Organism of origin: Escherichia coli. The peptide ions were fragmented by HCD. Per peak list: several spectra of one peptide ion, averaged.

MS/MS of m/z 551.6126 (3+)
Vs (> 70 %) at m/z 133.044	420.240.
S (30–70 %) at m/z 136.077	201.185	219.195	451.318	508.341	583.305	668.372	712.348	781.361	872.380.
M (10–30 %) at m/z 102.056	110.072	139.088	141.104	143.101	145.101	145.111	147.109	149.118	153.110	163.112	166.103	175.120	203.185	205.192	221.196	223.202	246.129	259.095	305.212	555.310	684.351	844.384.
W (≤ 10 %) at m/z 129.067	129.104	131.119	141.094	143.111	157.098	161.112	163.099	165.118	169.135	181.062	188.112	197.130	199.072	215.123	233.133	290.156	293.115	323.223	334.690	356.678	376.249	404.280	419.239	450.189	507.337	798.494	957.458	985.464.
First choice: [iTRAQ8plex]-DYEC[Carbamidomethyl]LC[Carbamidomethyl]GK[iTRAQ8plex]
Posterior probability: 0.99
Modifications: an iTRAQ 8-plex tag on the N-terminus, carbamidomethylation on C4, carbamidomethylation on C6 and an iTRAQ 8-plex tag on K8
Formula: C56[13C]14H113N17[15N]2O22S2
Calculated monoisotopic mass: 1651.8159 Da
Matched intensity: 52%
Cleavages seen: 7 of 7
Species: Escherichia coli
Order not fixed by the main ion series: none
Fragment assignments: 102.056 -> E immonium, 133.044 -> C(cam) immonium, 136.077 -> Y immonium, 305.212 -> intact tag, 334.690 -> y3++, 420.240 -> b1+, 451.318 -> y1+, 508.341 -> y2+, 555.310 -> a2+, 583.305 -> b2+, 668.372 -> y3+, 684.351 -> a3+, 712.348 -> b3+, 844.384 -> a4+, 872.380 -> b4+, 957.458 -> a5+, 985.464 -> b5+